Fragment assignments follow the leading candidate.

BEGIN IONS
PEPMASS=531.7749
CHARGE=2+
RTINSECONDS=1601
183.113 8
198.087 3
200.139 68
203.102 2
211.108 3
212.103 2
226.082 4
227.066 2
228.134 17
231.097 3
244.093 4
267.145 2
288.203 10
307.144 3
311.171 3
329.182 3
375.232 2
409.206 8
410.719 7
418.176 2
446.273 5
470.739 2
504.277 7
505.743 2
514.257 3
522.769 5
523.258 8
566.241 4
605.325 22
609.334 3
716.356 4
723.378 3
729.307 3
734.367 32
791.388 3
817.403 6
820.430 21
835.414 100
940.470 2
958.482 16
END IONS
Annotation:
288.203: y2 +IR
504.277: y4 +SE
605.325: y5 +T
734.367: y6 +E
835.414: y7 +T
228.134: b2 +NL
329.182: b3 +T
716.356: y6-H2O
817.403: y7-H2O
409.206: y7-H2O 2+
211.108: b2-NH3
311.171: b3-H2O
200.139: a2
522.769: p-H2O 2+
523.258: p-NH3 2+
203.102: internal TE-CO
231.097: internal TE
Assignment: NLTETSEIR 99%
Formula: C43H75N13O18; Calculated mass: 1061.5353 Da; Explained intensity: 74%; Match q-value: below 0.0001; Organism: Chaetomium thermophilum; Neutral mass: 1061.535 Da

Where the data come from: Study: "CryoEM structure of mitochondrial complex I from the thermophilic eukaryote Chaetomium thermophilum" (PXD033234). Origin (species): Thermochaetoides thermophila. Recorded for this sample: material: purified mitochondrial complex I. Proteolytic enzyme: trypsin. Instrument and fragmentation method: Orbitrap Fusion Lumos, HCD.